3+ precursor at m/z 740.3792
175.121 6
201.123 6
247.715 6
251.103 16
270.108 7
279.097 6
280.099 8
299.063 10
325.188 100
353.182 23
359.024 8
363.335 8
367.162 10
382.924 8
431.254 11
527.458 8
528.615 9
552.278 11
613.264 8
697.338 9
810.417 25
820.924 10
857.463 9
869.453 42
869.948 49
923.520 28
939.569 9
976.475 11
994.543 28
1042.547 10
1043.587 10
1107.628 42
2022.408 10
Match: [Gln->pyro-Glu]-QAGIEPGPDTYLALLNAHAER
Chance of being right: 0.90
Also possible: none close
Modifications: cyclisation to pyroglutamate on the N-terminus; Chemical formula: C98H151N27O32; Mass error: +6.3 ppm; Matched intensity: 62%; Backbone bonds with an ion: 8 of 20; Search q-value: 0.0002; Source protein: Leucine-rich PPR motif-containing protein, mitochondrial (Lrpprc, Q6PB66); Position in protein: 259-279; Order not shown by the fragments: Q1-I4, G7-Y11, A13-L14, N16-E20
Peak labels: {"175.121": "y(1)", "270.108": "int GPD", "325.188": "a(4)", "353.182": "b(4)", "367.162": "int PGPD", "697.338": "y(6)", "810.417": "y(7)", "820.924": "y(15)^2+", "869.453": "y(16)^2+", "869.948": "y(16)^2+ M+1", "994.543": "y(9)", "1107.628": "y(10)"}

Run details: Species sampled: Mus musculus. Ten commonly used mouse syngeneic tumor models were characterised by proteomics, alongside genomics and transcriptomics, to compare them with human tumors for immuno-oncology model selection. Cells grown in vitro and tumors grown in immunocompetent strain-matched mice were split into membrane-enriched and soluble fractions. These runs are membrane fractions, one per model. Experimental condition: strain: F9; tumor type: teratocarcinoma; extract: membrane-enriched fraction. Proteins were cut into peptides with trypsin. Data were collected with HCD fragmentation on Q Exactive.